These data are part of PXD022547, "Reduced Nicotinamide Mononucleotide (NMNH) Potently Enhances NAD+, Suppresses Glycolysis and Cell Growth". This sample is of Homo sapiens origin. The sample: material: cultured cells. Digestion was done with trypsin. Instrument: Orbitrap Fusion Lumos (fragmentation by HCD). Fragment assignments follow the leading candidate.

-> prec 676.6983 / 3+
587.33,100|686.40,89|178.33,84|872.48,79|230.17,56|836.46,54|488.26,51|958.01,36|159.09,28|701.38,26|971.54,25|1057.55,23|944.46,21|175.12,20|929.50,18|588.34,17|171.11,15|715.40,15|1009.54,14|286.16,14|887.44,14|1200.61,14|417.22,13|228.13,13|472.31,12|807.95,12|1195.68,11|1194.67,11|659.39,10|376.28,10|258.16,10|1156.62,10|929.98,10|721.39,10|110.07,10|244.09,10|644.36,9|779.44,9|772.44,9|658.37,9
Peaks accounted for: 159.09 (W immonium); 171.11 (b2); 175.12 (y1); 228.13 (b3); 230.17 (whole tag); 244.09 (internal-GGE); 258.16 (internal-VW-CO); 286.16 (internal-VW); 417.22 (y3); 472.31 (internal-GGK(tmt)); 488.26 (y4); 587.33 (y5); 686.40 (y6); 721.39 (b13++); 779.44 (y12++); 807.95 (y13++); 836.46 (y14++); 872.48 (y7); 929.50 (y16++); 958.01 (y17++); 971.54 (y8); 1057.55 (b10); 1156.62 (b11); 1200.61 (y11)
Rank 1: LGGEGGK(tmt)GGDVWVVAQNR
Match confidence: secure
Close rivals: none
Modifications: a TMT 6/10/11-plex tag on K7 | Bond coverage: 14 of 17 | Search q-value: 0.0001 | From protein: GTP-binding protein 10 (GTPBP10, A4D1E9) | Neutral mass: 2027.073 Da | Order not shown by the fragments: G8-D10, Q16-N17